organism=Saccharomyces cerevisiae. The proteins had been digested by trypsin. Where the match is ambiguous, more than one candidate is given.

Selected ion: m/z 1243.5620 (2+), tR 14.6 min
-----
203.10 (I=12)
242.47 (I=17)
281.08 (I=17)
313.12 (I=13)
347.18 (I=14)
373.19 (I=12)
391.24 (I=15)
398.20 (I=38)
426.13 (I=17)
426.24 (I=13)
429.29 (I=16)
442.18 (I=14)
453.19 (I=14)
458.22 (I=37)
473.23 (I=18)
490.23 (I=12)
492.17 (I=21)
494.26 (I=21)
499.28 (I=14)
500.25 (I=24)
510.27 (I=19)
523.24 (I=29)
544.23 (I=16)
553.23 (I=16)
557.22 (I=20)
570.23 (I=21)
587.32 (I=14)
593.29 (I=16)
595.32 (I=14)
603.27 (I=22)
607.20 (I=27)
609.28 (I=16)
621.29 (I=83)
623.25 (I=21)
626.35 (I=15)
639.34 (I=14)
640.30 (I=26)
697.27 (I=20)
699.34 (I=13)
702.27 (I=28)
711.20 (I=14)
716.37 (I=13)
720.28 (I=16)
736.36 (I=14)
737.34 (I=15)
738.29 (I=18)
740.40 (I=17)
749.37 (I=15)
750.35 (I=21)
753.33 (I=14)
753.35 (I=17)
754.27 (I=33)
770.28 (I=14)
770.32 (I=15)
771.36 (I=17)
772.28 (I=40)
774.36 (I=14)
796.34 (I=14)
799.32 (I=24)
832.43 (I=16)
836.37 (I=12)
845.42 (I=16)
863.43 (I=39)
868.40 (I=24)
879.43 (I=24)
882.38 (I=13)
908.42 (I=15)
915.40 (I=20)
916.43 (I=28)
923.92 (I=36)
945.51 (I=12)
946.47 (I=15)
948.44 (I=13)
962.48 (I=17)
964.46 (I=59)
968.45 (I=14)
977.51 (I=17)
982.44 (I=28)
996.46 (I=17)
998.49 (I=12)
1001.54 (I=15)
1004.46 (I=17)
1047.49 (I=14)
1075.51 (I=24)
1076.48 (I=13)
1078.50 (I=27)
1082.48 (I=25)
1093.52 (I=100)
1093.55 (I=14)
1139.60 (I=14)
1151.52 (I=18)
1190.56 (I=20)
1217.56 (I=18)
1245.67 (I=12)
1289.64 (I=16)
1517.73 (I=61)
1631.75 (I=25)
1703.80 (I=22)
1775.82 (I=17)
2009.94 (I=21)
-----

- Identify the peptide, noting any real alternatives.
  TELNYKNTEPVLDSDGSYFMY (99%)

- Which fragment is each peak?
  313.12,y2
623.25,y4
458.22,b4
621.29,b5
749.37,b6
863.43,b7
964.46,b8
1093.52,b9
1190.56,b10
1289.64,b11
1517.73,b13
442.18,y3-H2O
603.27,b5-H2O
845.42,b7-H2O
946.47,b8-H2O
1075.51,b9-H2O
1076.48,b9-NH3
923.92,b17-NH3++
1078.50,b19-H2O++
203.10,a2
593.29,a5
473.23,internal KNTE

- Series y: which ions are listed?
  y2 and y4.